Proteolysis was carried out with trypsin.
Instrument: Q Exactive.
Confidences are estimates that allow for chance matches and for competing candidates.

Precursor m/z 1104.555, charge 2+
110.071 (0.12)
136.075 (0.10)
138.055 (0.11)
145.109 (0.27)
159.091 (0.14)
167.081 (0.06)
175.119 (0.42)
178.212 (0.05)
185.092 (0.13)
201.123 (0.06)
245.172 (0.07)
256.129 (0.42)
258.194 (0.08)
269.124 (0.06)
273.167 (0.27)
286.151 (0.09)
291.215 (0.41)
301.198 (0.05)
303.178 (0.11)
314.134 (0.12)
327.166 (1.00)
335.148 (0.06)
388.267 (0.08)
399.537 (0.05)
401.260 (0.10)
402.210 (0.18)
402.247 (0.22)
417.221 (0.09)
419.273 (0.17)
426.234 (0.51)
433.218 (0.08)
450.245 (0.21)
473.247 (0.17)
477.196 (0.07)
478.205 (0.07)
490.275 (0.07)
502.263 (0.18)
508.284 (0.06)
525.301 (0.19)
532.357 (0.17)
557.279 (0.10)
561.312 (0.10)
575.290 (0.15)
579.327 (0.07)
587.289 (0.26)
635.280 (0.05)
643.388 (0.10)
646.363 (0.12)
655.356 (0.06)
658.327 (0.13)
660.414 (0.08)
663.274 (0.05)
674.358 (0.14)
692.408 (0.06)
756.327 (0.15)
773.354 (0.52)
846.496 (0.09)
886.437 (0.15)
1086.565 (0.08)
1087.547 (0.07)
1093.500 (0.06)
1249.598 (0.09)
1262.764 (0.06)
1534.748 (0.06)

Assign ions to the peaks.
* 291.215 = y1
* 419.273 = y2
* 532.357 = y3
* 660.414 = y4
* 846.496 = y5
* 273.167 = b1
* 402.210 = b2
* 473.247 = b3
* 587.289 = b4
* 658.327 = b5
* 773.354 = b6
* 886.437 = b7
* 401.260 = y2-18
* 402.247 = y2-17
* 643.388 = y4-17
* 756.327 = b6-17
* 245.172 = a1
* 314.134 = int PSE
* 477.196 = int PSEY
* 478.205 = int YWQ
* 663.274 = int PSEYW
* 136.075 = imm Y
* 159.091 = imm W
* 145.109 = intact tag

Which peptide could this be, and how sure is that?
(itraq4)-QEANADLPSEYWQIQK(itraq4)
P(correct): 99%

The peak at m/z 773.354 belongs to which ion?
m/z 773.354 is b6: the first 6 residues (QEANAD), charge 1+.

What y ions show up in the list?
y1, y2, y3, y4 and y5.

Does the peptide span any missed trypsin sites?
It has none.

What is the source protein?
Outer dynein arm-docking complex subunit 2 (Odad2, B2RY50), residues 434 to 449.